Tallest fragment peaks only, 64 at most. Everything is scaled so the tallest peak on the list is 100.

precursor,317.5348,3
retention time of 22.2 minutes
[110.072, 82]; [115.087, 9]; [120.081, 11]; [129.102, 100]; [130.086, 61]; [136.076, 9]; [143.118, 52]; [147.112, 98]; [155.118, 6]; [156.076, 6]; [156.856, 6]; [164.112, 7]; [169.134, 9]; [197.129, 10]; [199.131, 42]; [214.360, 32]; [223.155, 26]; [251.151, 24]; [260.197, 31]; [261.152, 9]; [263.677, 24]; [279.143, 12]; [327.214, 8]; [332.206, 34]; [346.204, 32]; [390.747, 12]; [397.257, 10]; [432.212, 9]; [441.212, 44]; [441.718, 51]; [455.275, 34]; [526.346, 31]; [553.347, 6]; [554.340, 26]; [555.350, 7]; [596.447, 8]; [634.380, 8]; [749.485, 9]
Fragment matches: 147.112 y1 +K, 260.197 y2 +I, 397.257 y3 +H, 199.131 y3^2, 553.347 y5 +GV, 390.747 y7^2 +RA, 327.214 b3 +GLR, 164.112 b3^2, 455.275 b5 +AG, 554.340 b6 +V, 346.204 b7^2 +H, 129.102 y1-18, 130.086 y1-17, 143.118 a2, 526.346 a6, 223.155 int HI-28, 251.151 int HI, 110.072 immonium H
What it could be:
1. GLRAGVHIK [near certain, 99%]
Modifications: none | Calculated mass: 949.5821 Da | Precursor mass error: +0.5 ppm | Bonds covered: 7 of 8 | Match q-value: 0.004 | Termini: one end was not made by the enzyme | Residues whose order the peaks leave open: G1-L2

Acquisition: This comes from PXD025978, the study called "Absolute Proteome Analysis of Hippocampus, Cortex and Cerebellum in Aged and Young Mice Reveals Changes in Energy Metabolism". Organism of origin: Mus musculus. Sample conditions: strain: C57BL/10J; extract: SDS lysate, MED FASP LysC and trypsin digest. For digestion, trypsin was used. For these measurements the instrument was Q Exactive HF and fragmentation was done by HCD.